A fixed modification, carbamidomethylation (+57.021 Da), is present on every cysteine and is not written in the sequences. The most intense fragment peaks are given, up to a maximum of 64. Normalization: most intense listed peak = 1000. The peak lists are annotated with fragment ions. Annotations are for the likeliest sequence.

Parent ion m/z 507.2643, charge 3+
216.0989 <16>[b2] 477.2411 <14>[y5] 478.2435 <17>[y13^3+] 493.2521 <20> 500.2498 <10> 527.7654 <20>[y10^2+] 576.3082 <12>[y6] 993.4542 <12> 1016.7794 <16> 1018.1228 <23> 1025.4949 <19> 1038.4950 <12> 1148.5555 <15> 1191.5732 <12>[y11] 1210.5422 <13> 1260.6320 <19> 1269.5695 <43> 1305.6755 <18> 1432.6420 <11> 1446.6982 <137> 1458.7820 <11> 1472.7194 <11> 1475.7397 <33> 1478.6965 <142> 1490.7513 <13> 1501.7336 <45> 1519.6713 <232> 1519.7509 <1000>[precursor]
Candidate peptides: {"SQIHDIVLVGGSTR and a potassium ion in place of a proton (+37.956 Da), position not fixed by the fragments": "40%", "something else": "60%"}

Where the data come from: Sample organism: Homo sapiens. Experimental condition: strain: Caco-2; material: cells. Protease: trypsin. MS/MS acquired on Q Exactive. Processing: isotope clusters collapsed and converted to charge 1; other peaks left as measured.